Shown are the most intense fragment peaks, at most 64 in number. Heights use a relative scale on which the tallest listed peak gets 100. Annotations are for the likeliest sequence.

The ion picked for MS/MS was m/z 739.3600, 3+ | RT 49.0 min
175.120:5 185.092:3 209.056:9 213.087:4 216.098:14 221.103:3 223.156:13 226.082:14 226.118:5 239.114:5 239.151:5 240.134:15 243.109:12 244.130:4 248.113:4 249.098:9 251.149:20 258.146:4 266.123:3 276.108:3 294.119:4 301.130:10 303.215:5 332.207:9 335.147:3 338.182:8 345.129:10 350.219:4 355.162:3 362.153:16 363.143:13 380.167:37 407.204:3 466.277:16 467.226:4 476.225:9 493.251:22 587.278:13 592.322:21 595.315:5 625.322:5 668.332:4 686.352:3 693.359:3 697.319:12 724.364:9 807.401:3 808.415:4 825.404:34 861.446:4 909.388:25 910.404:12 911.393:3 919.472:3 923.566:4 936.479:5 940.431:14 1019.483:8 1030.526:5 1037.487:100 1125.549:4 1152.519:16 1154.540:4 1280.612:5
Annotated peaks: 185.092 is DP-CO internal, 213.087 is DP internal, 216.098 is SQ internal, 223.156 is HL-CO internal, 226.082 is b2-NH3, 243.109 is b2, 244.130 is KD internal, 251.149 is HL internal, 266.123 is QH internal, 303.215 is y2, 350.219 is HLV internal, 362.153 is b3-H2O, 363.143 is b3-NH3, 380.167 is b3, 466.277 is y3, 476.225 is b4-NH3, 493.251 is b4, 592.322 is b5, 595.315 is y4, 724.364 is y5, 807.401 is b7, 825.404 is y6, 940.431 is y7, 1019.483 is y8-H2O, 1037.487 is y8, 1152.519 is y9, 1280.612 is y10
Sequences that fit:
  NQHLVSQQKDPDTEEYRK isolated at M+1: 0.50
  NQHLVSQ(deam)QKDPDTEEYRK: 0.25
  NQHLVSQQ(deam)KDPDTEEYRK: 0.15
Source protein: Nucleoprotein TPR (TPR, P12270)
Residues: 1339-1356
Neutral mass: 2215.058 Da (M+1 peak)

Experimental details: Species of origin: Homo sapiens. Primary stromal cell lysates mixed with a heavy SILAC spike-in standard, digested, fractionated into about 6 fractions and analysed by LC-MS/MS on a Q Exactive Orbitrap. For digestion, trypsin was used. MS2 fragmentation method: HCD.